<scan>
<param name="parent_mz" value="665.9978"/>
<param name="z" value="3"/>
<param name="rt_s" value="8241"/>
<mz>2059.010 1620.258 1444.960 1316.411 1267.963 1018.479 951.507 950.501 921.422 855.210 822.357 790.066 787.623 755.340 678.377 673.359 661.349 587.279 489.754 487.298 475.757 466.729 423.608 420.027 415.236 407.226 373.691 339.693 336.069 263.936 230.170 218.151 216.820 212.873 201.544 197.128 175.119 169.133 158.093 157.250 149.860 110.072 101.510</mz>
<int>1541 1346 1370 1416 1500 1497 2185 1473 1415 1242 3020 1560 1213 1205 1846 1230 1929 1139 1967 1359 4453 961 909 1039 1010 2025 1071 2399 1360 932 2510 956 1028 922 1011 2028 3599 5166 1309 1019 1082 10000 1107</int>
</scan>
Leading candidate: (tmt)-RYEYHPVC(mmts)ADLQAR
Confidence: almost certain, 99%
PTMs: a TMT 6/10/11-plex tag on the N-terminus and methylthio (MMTS) blocking on C8 | Precursor error: +2.9 ppm | Bonds covered: 7 of 13 | From protein: Coiled-coil-helix-coiled-coil-helix domain containing 3 (CHCHD3, A0A5F9CEA1) | Species: Oryctolagus cuniculus | Precursor neutral mass: 1994.972 Da | Order not fixed by the main ion series: R1-E3, Y4-H5, A9-D10, L11-A13
Annotation: 175.119 [y1]; 487.298 [y4]; 673.359 [y6]; 822.357 [y7]; 921.422 [y8]; 1018.479 [y9]; 678.377 [b3]; 339.693 [b3^2]; 489.754 [b5^2]; 755.340 [b10^2]; 158.093 [y1-NH3]; 661.349 [b3-NH3]; 169.133 [internal PV-CO]; 197.128 [internal PV]; 336.069 [internal C(mmts)AD]; 110.072 [imm H]; 230.170 [whole tag]

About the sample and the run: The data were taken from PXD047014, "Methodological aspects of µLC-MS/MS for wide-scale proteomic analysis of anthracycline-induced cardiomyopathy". This sample is of Oryctolagus cuniculus origin. Recorded for this sample: strain: New Zealand White; material: left ventricular myocardium; tmt channels: daunorubicin-treated and saline control, 3 animals each. The digesting enzyme was trypsin. Fragmentation: HCD; instrument: Q Exactive.